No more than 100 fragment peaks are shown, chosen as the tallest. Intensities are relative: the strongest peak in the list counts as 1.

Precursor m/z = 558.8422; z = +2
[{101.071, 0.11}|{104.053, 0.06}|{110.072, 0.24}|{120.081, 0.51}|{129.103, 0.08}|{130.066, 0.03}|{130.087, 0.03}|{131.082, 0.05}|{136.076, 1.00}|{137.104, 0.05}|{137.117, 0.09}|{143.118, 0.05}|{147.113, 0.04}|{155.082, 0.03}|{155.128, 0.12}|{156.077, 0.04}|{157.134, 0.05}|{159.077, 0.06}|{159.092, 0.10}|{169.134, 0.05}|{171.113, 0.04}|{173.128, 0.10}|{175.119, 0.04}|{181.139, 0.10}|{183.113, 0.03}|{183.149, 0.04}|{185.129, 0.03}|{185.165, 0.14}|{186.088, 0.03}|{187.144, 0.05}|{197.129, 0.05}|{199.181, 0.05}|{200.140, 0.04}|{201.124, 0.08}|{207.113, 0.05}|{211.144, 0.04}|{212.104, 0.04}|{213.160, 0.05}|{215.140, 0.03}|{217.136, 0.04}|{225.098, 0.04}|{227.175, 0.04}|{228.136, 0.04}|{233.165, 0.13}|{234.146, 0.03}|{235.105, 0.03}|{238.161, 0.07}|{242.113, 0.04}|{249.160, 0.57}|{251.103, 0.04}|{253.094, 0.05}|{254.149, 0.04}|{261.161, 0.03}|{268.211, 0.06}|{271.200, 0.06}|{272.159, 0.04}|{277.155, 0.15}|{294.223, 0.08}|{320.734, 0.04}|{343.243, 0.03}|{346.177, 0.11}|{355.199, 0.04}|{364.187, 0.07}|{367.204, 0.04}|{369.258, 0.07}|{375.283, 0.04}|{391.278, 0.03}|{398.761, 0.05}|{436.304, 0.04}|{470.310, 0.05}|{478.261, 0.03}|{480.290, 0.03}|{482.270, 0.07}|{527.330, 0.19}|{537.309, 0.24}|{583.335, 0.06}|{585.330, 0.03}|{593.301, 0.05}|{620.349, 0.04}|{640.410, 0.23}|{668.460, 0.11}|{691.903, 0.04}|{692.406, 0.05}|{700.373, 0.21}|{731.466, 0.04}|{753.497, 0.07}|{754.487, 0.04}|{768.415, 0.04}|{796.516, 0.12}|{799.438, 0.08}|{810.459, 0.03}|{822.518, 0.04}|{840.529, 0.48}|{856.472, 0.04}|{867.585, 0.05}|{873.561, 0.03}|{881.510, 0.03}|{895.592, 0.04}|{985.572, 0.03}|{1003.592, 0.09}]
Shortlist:
#1 LYSILGTTLK(+8): 99%
Formula: C46[13C]6H89N9[15N]2O15; Mass error: +1.5 ppm; Matched intensity: 41%; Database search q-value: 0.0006; From protein: WD repeat-containing protein 1 (WDR1, O75083); Residues: 471-480; Organism: Homo sapiens; Precursor neutral mass: 1115.670 Da
Fragment annotation:
  136.076 immonium Y
  137.117 y(1)-H2O
  155.128 y(1)
  249.160 a(2)
  254.149 LGT-H2O internal
  268.211 y(2)
  272.159 LGT internal
  277.155 b(2)
  346.177 b(3)-H2O
  364.187 b(3)
  369.258 y(3)
  470.310 y(4)
  527.330 y(5)
  640.410 y(6)
  753.497 y(7)
  822.518 y(8)-H2O
  840.529 y(8)
  985.572 y(9)-H2O
  1003.592 y(9)

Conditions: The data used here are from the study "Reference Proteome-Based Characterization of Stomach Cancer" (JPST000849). Sample organism: Homo sapiens. Recorded for this sample: strain: MKN-45; material: cells; health: stomach cancer; fraction: fraction 7. Digested with trypsin. Spectra from Q Exactive, fragmentation method HCD.